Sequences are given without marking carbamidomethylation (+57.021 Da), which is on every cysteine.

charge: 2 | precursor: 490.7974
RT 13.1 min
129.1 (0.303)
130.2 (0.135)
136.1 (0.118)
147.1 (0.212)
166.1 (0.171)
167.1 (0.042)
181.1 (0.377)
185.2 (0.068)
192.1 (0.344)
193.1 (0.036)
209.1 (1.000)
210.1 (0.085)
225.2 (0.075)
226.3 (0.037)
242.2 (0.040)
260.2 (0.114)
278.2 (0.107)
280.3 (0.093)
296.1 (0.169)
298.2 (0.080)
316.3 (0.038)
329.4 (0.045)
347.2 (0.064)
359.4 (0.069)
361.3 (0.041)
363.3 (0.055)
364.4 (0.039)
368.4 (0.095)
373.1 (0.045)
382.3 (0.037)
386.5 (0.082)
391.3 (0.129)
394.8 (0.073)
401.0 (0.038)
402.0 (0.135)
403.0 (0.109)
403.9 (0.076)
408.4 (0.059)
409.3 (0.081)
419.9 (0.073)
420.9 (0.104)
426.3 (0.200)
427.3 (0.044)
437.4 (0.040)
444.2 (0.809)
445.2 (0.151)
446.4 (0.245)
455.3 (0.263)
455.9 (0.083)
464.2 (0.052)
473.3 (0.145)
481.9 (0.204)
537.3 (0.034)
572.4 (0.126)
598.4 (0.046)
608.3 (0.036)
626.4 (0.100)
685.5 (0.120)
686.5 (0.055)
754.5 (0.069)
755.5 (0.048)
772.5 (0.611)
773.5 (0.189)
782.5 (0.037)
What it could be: {"AHSLKPSIK": 0.99}
Elemental formula: C44H77N13O12
Theoretical neutral mass: 979.5815 Da
Matched intensity: 60%
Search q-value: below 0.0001
Protein: MAP kinase-activating death domain protein (MADD, Q8WXG6)
Location: 1256-1264
Neutral mass: 979.580 Da
Residues whose order the peaks leave open: none
Ion assignments: {"129.1": "y1-H2O", "147.1": "y1", "181.1": "a2", "209.1": "b2", "242.2": "y2-H2O", "260.2": "y2", "296.1": "b3", "347.2": "y3", "391.3": "b4-H2O", "409.3": "b4", "426.3": "y4-H2O", "444.2": "y4", "445.2": "y4 M+1", "455.3": "y8^2", "481.9": "precursor-H2O^2", "537.3": "b5", "572.4": "y5", "685.5": "y6", "686.5": "y6 M+1", "754.5": "y7-H2O", "772.5": "y7", "773.5": "y7 M+1"}

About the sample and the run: The sample was taken from Homo sapiens. Proteolytic enzyme: trypsin. Acquisition: HCD on Q Exactive HF. Fragment masses are of low resolution, good to about 0.5 m/z.